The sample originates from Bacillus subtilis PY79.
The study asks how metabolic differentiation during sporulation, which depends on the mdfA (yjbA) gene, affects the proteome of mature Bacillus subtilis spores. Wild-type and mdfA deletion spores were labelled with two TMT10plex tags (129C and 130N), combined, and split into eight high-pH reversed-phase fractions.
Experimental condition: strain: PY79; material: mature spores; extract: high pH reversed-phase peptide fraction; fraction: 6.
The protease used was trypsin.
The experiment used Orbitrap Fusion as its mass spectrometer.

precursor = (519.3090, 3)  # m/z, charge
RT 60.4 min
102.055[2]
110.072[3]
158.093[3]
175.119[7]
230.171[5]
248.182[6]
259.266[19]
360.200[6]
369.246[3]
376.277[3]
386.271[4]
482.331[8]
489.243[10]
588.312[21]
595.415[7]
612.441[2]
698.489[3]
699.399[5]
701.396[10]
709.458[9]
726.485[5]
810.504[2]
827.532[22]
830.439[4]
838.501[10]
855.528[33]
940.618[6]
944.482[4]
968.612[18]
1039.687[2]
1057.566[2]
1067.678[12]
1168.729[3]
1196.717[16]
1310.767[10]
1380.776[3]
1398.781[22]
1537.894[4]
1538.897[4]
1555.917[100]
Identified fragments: {"y1 +R": 175.119, "y3 +NA": 360.200, "y4 +E": 489.243, "y5 +V": 588.312, "y6 +I": 701.396, "y7 +E": 830.439, "y8 +N": 944.482, "y9 +L": 1057.566, "b1 +(tmt)-R": 386.271, "b3 +LL": 612.441, "b4 +N": 726.485, "b5 +E": 855.528, "b6 +I": 968.612, "b7 +V": 1067.678, "b8 +E": 1196.717, "b9 +N": 1310.767, "y1-NH3": 158.093, "b2-NH3": 482.331, "b3-NH3": 595.415, "b4-NH3": 709.458, "b5-NH3": 838.501, "a4": 698.489, "a5": 827.532, "a6": 940.618, "a7": 1039.687, "a8": 1168.729, "parent": 1555.917, "imm(E)": 102.055, "cleaved tag": 230.171}
Suggested sequence: (tmt)-RLLNEIVENAR
Certainty: near certain
Mods: a TMT 6/10/11-plex tag on the N-terminus
Matched intensity: 82%
Cleavages seen: 10 of 10
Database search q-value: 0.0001
Residues the ladder does not order: none